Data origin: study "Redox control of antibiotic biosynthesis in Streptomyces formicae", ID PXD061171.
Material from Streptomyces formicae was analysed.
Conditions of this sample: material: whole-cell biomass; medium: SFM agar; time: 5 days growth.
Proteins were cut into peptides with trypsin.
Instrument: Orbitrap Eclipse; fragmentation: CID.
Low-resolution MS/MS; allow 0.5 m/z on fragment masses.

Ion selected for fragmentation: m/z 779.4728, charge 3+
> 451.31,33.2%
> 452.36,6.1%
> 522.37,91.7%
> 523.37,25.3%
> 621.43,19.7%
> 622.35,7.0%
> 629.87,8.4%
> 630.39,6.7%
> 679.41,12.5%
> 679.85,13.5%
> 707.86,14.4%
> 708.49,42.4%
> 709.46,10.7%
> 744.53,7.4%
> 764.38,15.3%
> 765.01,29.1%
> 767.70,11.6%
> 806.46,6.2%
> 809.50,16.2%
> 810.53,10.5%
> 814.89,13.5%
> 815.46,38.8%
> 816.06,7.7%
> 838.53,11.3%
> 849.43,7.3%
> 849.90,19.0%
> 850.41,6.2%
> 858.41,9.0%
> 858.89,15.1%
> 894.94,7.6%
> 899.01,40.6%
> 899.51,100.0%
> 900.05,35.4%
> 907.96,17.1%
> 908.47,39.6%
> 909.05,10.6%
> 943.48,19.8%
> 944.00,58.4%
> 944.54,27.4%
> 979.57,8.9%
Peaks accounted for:
- 522.37: y2
- 944.00: b15++
- 708.49: y4
- 899.01: b14-H2O++
- 908.47: b14++
- 815.46: b12++
- 451.31: y1
- 523.37: y2 13C
- 621.43: y3
- 809.50: y5
- 764.38: b11++
- 858.89: b13++
- 707.86: b10++
- 679.85: b9++
- 709.46: y4 13C
- 810.53: y5 13C
- 979.57: y7
- 629.87: b8++
- 849.43: b13-H2O++
- 622.35: y3 13C
- 452.36: y1 13C
Putative peptide: [TMTpro]-RVEEVLEVVGLTSVAK[TMTpro], confident, 99%
Mods: a TMTpro tag on the N-terminus and a TMTpro tag on K16
Theoretical neutral mass: 2335.3972 Da
Precursor error: -0.3 ppm
Cleavages seen: 8 of 15
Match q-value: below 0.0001
Protein's organism: Streptomyces formicae
Observed mass: 2335.397 Da
Residues whose order the peaks leave open: R1-V8